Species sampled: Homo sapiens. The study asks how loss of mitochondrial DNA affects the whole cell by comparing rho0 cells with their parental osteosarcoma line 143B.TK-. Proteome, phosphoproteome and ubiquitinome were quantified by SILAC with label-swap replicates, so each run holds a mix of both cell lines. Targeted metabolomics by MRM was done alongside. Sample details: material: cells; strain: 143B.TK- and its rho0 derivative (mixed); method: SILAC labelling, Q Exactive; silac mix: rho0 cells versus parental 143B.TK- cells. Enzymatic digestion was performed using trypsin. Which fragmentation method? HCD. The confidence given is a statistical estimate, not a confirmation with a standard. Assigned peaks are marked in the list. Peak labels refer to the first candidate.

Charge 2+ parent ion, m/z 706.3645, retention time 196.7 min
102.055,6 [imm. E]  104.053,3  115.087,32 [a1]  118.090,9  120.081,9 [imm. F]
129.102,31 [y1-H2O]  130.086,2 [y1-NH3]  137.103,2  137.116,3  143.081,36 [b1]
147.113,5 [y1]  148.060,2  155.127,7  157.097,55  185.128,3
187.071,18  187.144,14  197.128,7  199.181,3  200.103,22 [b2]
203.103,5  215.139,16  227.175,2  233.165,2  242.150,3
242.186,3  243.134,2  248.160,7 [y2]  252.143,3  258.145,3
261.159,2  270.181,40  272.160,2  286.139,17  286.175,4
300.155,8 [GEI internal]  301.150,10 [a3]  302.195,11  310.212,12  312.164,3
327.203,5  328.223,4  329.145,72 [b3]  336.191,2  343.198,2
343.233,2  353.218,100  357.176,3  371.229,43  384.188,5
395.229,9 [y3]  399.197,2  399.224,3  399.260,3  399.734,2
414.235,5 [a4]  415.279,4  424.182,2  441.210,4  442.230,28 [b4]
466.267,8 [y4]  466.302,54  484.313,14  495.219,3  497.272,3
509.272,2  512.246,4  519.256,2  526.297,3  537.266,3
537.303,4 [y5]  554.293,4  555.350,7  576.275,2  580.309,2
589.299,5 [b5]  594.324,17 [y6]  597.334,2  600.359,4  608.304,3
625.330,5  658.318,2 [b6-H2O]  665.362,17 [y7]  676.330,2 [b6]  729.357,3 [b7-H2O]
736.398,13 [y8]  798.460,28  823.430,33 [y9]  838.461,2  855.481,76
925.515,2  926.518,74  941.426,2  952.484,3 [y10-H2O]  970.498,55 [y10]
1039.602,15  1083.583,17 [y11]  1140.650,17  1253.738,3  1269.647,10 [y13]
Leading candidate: (+43.01)-VGEIFSAAGAAFTK (99%)
Elemental formula: C64H98N16O20
Theoretical neutral mass: 1410.7143 Da
Share of listed intensity explained: 38%
Bond coverage: 13 of 13
Protein match: BPTF-associated chromatin complex component 1 (BACC1, Q8IXM2)
Residues: 8-21
Species: Homo sapiens